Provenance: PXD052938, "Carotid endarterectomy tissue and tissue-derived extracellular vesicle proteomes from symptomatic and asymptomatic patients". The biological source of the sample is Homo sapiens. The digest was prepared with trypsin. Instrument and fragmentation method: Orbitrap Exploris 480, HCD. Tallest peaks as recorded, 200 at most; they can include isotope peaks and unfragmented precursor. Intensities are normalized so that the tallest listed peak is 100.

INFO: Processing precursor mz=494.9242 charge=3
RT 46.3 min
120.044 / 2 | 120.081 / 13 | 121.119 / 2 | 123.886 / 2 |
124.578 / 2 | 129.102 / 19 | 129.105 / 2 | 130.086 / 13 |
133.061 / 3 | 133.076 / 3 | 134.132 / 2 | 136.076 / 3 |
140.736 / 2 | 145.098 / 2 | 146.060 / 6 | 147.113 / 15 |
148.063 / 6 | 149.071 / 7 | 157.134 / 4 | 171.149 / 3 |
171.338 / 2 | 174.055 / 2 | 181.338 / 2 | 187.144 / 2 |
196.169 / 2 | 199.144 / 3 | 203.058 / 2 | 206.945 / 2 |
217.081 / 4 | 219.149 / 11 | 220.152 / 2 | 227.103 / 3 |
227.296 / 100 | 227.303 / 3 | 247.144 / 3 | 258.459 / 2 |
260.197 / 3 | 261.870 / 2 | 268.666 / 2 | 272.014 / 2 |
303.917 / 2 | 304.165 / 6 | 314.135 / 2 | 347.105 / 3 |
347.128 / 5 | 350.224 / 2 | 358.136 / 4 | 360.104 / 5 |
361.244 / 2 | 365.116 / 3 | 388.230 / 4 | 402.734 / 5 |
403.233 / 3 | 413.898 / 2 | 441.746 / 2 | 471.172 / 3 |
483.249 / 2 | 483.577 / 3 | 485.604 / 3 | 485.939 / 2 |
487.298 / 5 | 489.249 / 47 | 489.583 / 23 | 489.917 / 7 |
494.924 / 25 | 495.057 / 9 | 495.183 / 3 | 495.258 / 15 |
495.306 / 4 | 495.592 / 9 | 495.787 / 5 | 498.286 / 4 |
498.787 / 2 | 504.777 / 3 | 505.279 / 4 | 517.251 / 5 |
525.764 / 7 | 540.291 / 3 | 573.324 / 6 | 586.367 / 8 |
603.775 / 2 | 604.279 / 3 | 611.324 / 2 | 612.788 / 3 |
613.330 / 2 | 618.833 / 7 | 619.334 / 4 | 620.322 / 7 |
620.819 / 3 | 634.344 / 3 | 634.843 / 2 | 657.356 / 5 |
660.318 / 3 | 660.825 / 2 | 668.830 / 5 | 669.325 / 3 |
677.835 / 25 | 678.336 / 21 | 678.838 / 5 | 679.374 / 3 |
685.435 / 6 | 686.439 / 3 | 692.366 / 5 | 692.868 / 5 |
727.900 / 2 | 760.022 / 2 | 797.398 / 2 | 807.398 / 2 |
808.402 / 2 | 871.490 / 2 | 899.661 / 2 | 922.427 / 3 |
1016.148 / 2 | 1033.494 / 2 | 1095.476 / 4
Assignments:
y1 +K 147.113
y2 +L 260.197
y6++ 441.746
y7++ +L 498.286
y9++ +ED 620.322
y10++ +D 677.835
b8 1033.494
b8++ 517.251
b10++ +W[Trp->Kynurenin]L 668.830
y1-H2O 129.102
y1-NH3 130.086
b2-NH3 227.103
b4-NH3 471.172
b9-NH3++ 603.775
b10-NH3++ 660.318
p-NH3+++ 489.249
p+++ 494.924
internal-DED 360.104
F immonium 120.081
p-NH3+++ M+1 489.583
p-NH3+++ M+2 489.917
p+++ M+1 495.258
p+++ M+2 495.592
y7++ M+1 498.787
b9-NH3++ M+1 604.279
y9++ M+1 620.819
b10-NH3++ M+1 660.825
y10++ M+1 678.336
y10++ M+2 678.838
Best match: KDEDLFREW[Trp->Kynurenin]LK (0.90)
Precursor error: -0.5 ppm
Share of listed intensity explained: 43%
Bonds covered: 7 of 10
Source protein: Barrier-to-autointegration factor (BANF1, O75531)
Organism: Homo sapiens
Residues whose order the peaks leave open: E3-D4, F6-E8